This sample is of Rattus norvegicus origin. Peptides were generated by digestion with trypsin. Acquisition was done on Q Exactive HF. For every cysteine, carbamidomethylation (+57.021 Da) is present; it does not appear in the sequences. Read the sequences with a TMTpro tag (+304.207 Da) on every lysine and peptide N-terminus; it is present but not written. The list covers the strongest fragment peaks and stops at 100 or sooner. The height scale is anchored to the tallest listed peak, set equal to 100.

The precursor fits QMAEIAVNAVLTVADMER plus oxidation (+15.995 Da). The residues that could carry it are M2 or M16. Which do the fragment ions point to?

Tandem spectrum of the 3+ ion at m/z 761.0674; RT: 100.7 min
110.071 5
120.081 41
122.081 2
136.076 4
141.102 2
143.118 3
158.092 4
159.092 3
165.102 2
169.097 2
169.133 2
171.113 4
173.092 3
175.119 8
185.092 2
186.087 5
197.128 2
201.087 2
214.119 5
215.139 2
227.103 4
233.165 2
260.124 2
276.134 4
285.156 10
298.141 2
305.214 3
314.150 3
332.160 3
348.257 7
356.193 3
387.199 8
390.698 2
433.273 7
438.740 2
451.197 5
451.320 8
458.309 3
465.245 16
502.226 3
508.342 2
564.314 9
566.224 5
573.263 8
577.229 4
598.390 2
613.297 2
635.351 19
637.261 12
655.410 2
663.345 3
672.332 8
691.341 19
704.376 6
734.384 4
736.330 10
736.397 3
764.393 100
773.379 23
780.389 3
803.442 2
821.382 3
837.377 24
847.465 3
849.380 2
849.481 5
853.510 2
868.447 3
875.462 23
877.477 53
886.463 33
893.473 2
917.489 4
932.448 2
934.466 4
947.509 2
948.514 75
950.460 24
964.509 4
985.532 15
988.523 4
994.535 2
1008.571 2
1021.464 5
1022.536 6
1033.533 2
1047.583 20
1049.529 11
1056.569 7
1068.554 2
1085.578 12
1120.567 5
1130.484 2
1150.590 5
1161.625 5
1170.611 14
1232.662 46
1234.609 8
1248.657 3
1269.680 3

M16 fits b(4)+ at 764.393, b(5)+ at 877.477 and b(6)+ at 948.514; the alternative, M2, fails to. Position of the modification: M16. Written out: QMAEIAVNAVLTVADM[Oxidation]ER.

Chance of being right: 99%
Peak labels:
AV-CO internal: 143.118
y(1)-NH3+: 158.092
AV internal: 171.113
AE-CO internal: 173.092
y(1)+: 175.119
NA internal: 186.087
LT-H2O internal: 197.128
AE internal: 201.087
VN internal: 214.119
LT internal: 215.139
AVN internal: 285.156
whole tag: 305.214
AVNA internal: 356.193
y(3)-CH4SO+: 387.199
b(1)+: 433.273
y(3)+: 451.197
y(4)-CH4SO+: 502.226
b(2)+: 564.314
y(4)+: 566.224
y(5)-CH4SO+: 573.263
b(3)+: 635.351
y(5)+: 637.261
y(6)-CH4SO+: 672.332
y(6)+: 736.330
a(4)+: 736.397
b(4)+: 764.393
y(7)-CH4SO+: 773.379
y(7)+: 837.377
a(5)+: 849.481
b(5)+: 877.477
y(8)-CH4SO+: 886.463
y(8)-H2O+: 932.448
b(6)+: 948.514
y(8)+: 950.460
y(9)-CH4SO+: 985.532
b(7)+: 1047.583
y(9)+: 1049.529
y(10)-CH4SO+: 1056.569
y(10)+: 1120.567
b(8)+: 1161.625
y(11)-CH4SO+: 1170.611
b(9)+: 1232.662
y(11)+: 1234.609
y(12)-CH4SO+: 1269.680